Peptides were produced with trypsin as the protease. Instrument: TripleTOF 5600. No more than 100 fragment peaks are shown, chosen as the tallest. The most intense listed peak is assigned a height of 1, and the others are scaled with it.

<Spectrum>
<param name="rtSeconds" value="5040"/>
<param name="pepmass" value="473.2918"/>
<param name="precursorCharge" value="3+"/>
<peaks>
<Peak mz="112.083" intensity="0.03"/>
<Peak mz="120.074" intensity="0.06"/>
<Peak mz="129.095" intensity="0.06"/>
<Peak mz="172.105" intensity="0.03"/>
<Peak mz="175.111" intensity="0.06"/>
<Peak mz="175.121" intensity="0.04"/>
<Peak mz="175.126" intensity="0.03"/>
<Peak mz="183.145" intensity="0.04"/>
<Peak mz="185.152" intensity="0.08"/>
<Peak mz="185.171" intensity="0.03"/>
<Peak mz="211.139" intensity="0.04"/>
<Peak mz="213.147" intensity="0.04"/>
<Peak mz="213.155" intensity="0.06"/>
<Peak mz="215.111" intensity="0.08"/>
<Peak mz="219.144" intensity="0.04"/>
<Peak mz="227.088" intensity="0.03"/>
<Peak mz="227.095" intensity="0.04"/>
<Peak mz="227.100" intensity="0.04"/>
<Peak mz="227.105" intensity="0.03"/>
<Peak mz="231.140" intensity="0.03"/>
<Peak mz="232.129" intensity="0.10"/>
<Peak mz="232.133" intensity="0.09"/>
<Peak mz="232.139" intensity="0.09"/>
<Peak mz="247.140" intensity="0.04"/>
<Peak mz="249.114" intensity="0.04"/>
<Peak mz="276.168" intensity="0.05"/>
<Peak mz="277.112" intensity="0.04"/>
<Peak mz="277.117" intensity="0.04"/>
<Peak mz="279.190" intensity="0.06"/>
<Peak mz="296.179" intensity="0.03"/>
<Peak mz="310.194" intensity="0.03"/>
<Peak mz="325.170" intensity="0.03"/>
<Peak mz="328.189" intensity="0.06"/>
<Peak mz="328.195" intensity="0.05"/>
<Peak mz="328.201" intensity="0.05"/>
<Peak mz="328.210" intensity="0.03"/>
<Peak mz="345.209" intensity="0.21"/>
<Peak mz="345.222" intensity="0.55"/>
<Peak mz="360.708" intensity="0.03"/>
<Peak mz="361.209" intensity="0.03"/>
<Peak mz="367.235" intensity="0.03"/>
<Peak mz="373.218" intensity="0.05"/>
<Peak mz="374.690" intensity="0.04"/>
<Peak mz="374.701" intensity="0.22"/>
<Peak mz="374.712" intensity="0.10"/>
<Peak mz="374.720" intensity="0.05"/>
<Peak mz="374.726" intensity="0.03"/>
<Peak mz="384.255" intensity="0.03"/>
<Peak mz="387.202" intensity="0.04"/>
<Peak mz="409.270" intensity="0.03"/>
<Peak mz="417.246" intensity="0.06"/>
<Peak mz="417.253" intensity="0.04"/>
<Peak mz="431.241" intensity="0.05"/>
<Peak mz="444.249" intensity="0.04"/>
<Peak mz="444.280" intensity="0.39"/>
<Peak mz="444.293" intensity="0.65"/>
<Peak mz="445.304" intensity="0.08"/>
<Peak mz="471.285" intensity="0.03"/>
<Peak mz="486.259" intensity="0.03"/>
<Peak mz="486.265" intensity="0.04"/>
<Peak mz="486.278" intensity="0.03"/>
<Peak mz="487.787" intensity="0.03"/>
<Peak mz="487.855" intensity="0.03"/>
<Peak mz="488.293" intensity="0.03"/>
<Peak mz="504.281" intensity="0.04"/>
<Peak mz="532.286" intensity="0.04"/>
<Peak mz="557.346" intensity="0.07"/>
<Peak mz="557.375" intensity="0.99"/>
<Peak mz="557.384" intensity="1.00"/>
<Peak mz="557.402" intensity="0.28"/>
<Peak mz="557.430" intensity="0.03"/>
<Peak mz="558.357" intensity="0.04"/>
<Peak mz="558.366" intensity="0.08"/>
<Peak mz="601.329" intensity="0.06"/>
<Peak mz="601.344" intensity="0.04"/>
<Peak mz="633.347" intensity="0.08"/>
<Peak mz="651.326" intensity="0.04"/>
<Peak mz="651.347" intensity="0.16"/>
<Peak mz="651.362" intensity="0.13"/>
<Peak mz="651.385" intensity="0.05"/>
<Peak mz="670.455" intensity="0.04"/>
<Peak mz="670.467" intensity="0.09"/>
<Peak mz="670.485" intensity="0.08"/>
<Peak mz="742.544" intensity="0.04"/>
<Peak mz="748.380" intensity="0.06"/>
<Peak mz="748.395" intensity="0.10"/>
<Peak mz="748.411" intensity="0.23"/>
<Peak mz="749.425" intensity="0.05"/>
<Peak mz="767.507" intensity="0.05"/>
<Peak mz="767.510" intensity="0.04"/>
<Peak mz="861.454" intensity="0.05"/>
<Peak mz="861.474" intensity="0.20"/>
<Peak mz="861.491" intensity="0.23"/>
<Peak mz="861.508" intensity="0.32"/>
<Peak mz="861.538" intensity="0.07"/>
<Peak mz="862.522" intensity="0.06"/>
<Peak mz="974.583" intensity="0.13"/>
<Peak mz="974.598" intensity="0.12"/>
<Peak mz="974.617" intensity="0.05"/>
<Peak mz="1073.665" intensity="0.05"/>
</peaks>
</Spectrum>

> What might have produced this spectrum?
FKVFEPILVIGR [0.98]

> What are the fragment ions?
175.121 y1; 215.111 y2-NH3; 232.139 y2; 276.168 b2; 279.190 y5(2+); 328.201 y3-NH3; 345.222 y3; 374.701 b6(2+); 384.255 y7(2+); 431.241 b7(2+); 444.293 y4; 487.787 b8(2+); 488.293 b8(2+) M+1; 504.281 int(KVFE); 557.375 y5; 633.347 b5-H2O; 651.347 b5; 670.467 y6; 748.395 b6; 767.510 y7; 861.491 b7; 974.583 b8

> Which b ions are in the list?
b2, b5, b6, b7 and b8.

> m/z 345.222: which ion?
Assignment for m/z 345.222: y3, i.e. the last 3 residues (IGR), charge 1+.